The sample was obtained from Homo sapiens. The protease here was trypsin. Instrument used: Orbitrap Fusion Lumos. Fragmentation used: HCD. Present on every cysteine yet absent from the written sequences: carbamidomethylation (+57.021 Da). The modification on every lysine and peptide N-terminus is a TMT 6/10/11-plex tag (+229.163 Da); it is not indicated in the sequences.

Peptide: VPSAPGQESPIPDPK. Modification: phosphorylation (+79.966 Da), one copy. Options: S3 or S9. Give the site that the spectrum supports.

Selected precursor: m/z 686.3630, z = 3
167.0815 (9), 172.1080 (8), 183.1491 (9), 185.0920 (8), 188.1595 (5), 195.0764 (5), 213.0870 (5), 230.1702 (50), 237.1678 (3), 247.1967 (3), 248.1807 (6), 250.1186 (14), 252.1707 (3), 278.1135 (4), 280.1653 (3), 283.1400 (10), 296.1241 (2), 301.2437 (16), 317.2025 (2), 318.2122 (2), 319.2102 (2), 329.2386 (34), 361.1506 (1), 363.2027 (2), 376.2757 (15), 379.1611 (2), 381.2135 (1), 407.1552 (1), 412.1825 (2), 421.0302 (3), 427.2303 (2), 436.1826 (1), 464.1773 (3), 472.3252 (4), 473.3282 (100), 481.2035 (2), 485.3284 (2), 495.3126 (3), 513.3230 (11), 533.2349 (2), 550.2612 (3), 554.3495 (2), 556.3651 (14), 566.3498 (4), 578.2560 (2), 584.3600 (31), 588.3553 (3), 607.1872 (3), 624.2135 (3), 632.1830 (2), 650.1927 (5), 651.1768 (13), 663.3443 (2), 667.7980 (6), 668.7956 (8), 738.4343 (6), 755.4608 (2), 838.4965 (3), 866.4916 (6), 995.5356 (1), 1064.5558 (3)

The peptide is VPSAPGQES(ph)PIPDPK; the site is S9. The site that agrees with b3 at 513.3230, b4 at 584.3600 and b6 at 738.4343 is S9 and not S3.

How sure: 0.99
Fragment ions:
y1	376.2757
y2	473.3282
y2 2+	237.1678
y3	588.3553
b1	329.2386
b3	513.3230
b4	584.3600
b6	738.4343
b7	866.4916
b8	995.5356
b3-H2O	495.3126
b4-H2O	566.3498
b9-H3PO4	1064.5558
a1	301.2437
a3	485.3284
a4	556.3651
a7	838.4965
int. PS-H2O	167.0815
int. PS	185.0920
int. PD	213.0870
int. PGQ	283.1400
int. PGQE	412.1825
cleaved tag	230.1702